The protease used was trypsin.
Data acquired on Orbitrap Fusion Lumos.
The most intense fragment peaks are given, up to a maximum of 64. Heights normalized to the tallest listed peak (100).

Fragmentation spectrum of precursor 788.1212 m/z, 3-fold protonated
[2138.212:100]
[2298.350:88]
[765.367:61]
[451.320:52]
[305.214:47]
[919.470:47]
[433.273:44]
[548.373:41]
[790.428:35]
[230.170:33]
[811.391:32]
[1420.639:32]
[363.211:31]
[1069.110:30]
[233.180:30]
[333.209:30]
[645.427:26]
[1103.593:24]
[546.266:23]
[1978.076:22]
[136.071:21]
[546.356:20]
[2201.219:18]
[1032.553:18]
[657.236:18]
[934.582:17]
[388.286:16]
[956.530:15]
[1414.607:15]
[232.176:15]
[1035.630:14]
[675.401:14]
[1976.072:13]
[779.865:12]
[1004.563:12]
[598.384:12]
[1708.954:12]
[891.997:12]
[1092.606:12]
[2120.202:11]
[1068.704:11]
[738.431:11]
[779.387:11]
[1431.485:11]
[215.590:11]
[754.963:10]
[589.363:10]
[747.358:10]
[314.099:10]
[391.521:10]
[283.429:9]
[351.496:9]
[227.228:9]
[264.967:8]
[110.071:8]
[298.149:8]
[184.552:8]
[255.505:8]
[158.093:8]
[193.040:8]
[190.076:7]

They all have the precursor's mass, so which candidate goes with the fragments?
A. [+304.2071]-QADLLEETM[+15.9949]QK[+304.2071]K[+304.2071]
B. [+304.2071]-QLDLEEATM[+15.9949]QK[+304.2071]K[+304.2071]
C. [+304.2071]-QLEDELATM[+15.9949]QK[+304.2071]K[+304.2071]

Answer: C
Series b and y, matched ions: 4 for A, 6 for B and 9 for C.

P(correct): 99%
What each peak is: 305.214: intact tag; 433.273: b1+; 451.320: y1+; 546.356: b2+; 675.401: b3+; 790.428: b4+; 919.470: b5+; 956.530: b11++; 1004.563: a6+; 1032.553: b6+; 1103.593: b7+